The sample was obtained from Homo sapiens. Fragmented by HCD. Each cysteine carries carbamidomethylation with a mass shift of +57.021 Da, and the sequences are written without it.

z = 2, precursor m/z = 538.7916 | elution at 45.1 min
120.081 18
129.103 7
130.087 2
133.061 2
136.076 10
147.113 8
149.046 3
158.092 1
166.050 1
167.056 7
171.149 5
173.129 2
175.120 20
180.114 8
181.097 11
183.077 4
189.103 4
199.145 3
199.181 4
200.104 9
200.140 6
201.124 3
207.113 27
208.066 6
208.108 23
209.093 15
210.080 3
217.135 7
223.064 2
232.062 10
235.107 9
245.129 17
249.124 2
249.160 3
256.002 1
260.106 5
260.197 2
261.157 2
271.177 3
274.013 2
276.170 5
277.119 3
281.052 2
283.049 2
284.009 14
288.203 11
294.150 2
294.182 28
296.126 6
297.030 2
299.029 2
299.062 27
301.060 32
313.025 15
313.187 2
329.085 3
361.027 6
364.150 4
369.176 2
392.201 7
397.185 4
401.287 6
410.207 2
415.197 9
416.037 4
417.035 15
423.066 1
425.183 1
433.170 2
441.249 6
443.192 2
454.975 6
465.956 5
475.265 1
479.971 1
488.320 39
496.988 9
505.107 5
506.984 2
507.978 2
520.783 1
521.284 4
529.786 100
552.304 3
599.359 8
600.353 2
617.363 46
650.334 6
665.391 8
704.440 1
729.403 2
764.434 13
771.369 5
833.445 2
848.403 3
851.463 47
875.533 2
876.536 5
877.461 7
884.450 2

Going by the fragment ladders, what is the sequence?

The precursor is at m/z 538.7916, its charge is 2+, and its neutral mass is 1075.569 Da.

From the C-terminus, the y series, with water plus one proton (19.018) as its origin:
y1 175.120: +156.102 = R
y2 288.203: +113.083 = L/I
y3 401.287: +113.084 = L/I
y4 488.320: +87.033 = S
y5 617.363: +129.043 = E
y6 764.434: +147.071 = F
y7 851.463: +87.029 = S
Gap from the last y ion to MH+: 225.11 = a gap that fits P + Q (order open)

What the steps support is <225.11>SFESLLR; they leave the rest open. I and L are not distinguished.

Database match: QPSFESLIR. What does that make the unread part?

QP accounts for the 225.11 gap (calc. 225.111).
Peptide mass: 1075.566 Da (calculated).

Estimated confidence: firm, 99%
Fragment ions:
- immonium F, 120.08
- y1-NH3, 158.09
- internal SL-CO, 173.13
- y1, 175.12
- internal SL, 201.12
- internal SF-CO, 207.11
- b2-H2O, 208.11
- b2-NH3, 209.09
- internal SF, 235.11
- internal FE-CO, 249.12
- y2-NH3, 271.18
- internal FE, 277.12
- y2, 288.20
- b3-NH3, 296.13
- internal SFE, 364.15
- y3, 401.29
- b4-NH3, 443.19
- y4, 488.32
- precursor-H2O++, 529.79
- y5, 617.36
- y6, 764.43
- b7-H2O, 771.37
- y7-H2O, 833.45
- y7, 851.46
- b8-H2O, 884.45